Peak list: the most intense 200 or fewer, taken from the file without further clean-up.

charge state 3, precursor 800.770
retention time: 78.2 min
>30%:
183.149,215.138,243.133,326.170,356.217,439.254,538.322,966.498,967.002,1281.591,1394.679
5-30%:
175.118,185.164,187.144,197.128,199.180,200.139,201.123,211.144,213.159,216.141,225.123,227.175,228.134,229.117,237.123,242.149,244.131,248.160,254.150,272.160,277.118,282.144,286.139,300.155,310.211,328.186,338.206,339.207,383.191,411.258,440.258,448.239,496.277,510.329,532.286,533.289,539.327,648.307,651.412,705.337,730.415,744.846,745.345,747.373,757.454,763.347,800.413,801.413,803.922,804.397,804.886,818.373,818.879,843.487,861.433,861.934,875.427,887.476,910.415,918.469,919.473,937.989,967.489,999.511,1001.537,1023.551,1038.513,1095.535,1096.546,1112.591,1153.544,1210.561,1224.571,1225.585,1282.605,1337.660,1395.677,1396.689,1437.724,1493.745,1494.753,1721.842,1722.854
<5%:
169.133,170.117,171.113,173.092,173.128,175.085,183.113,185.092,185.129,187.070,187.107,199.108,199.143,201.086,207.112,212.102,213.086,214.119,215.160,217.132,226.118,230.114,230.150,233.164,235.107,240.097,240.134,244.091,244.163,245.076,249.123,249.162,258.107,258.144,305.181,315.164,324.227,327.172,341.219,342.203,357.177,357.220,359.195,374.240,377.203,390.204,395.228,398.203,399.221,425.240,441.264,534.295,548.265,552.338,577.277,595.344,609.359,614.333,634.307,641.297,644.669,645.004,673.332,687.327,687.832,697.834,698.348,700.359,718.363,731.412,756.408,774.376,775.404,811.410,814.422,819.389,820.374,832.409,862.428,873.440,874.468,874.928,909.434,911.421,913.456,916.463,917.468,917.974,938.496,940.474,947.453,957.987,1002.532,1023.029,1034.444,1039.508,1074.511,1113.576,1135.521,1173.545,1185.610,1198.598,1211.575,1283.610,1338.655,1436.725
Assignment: EILLPIDIVIAD[Carbamidomethyl]KFDAEAETK
Assignment confidence: low
Competing matches: EILLPIDIVIADK[Carbamidomethyl]FDAEAETK (very low)
Peak labels under the best match: [(248.16, "y2"), (377.20, "y3"), (448.24, "y4"), (577.28, "y5"), (648.31, "y6"), (763.35, "y7"), (910.42, "y8"), (1038.51, "y9"), (1210.56, "y10"), (1281.59, "y11"), (641.30, "y11^2+"), (1394.68, "y12"), (697.83, "y12^2+"), (1493.75, "y13"), (747.37, "y13^2+"), (803.92, "y14^2+"), (1721.84, "y15"), (861.43, "y15^2+"), (966.50, "y17^2+"), (1023.03, "y18^2+"), (243.13, "b2"), (356.22, "b3"), (230.15, "y2-H2O"), (359.20, "y3-H2O"), (957.99, "y17-NH3^2+"), (225.12, "b2-H2O"), (338.21, "b3-H2O"), (215.14, "a2"), (324.23, "int(LLP)"), (326.17, "int(PID)"), (328.19, "int(DIV)"), (342.20, "int(IDI)"), (357.18, "int(IAD[Carbamidomethyl])"), (439.25, "int(LPID)"), (538.32, "int(PIDIV)"), (216.14, "a2 13C"), (249.16, "y2 13C"), (327.17, "int(PID) 13C"), (339.21, "b3-H2O 13C"), (357.22, "b3 13C"), (440.26, "int(LPID) 13C"), (441.26, "int(LPID) 13C2"), (539.33, "int(PIDIV) 13C"), (861.93, "y15^2+ 13C"), (911.42, "y8 13C"), (967.00, "y17^2+ 13C"), (1039.51, "y9 13C"), (1282.61, "y11 13C"), (1283.61, "y11 13C2"), (1395.68, "y12 13C"), (1396.69, "y12 13C2"), (1494.75, "y13 13C"), (1722.85, "y15 13C")]

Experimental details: The sample was prepared from Phaeodactylum tricornutum. Experimental condition: material: cells. Proteins were cut into peptides with trypsin. The experiment used Q Exactive Plus as its mass spectrometer.